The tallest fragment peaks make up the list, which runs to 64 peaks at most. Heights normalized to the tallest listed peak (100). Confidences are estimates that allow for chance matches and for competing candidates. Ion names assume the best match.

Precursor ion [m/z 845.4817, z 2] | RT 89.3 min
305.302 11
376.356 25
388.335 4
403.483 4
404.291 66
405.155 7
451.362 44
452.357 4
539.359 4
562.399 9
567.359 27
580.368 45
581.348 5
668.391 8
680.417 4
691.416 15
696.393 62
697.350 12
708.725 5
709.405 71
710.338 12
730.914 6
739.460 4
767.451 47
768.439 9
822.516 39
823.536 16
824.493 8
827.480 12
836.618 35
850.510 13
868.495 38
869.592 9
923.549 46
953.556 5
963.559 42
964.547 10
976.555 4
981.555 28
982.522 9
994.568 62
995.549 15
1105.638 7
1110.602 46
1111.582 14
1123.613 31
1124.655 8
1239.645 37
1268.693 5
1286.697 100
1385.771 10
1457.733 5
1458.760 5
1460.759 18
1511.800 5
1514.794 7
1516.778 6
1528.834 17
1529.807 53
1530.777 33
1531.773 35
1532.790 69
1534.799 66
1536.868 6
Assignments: 580.368 y(2) +EK(+304.21) | 709.405 y(3) +E | 822.516 y(4) +I | 923.549 y(5) +T | 994.568 y(6) +A | 1123.613 y(7) +E | 1286.697 y(8) +Y | 404.291 b(1) +(+304.21)-V | 567.359 b(2) +Y | 696.393 b(3) +E | 767.451 b(4) +A | 868.495 b(5) +T | 981.555 b(6) +I | 1110.602 b(7) +E | 1239.645 b(8) +E | 691.416 y(3)-H2O | 976.555 y(6)-H2O | 1105.638 y(7)-H2O | 1268.693 y(8)-H2O | 963.559 b(6)-H2O | 539.359 a(2) | 668.391 a(3) | 964.547 b(6)-H2O+i
Suggested sequence: (+304.21)-VYEATIEEK(+304.21) [very high]
Mods: a TMTpro tag on the N-terminus and a TMTpro tag on K9
Elemental formula: C64[13C]14H126N12[15N]4O24
Monoisotopic mass: 1688.9482 Da
Precursor mass error: +0.4 ppm
Share of listed intensity explained: 57%
Source protein: Probable helicase with zinc finger domain (HELZ, P42694)
Residues: 554-562
Order not fixed by the main ion series: none

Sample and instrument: Sample organism: Homo sapiens. The sample: strain: HEK293; material: streptavidin pulldown of cell lysate; extract: biotinylated proteins (BASU proximity labelling, streptavidin enrichment); mixed conditions: ZIKV sfRNA-BoxB or control RNA motif, Zika virus or mock infection. Peptides were generated by digestion with trypsin. Tandem mass spectra were obtained on Q Exactive HF by means of CID fragmentation.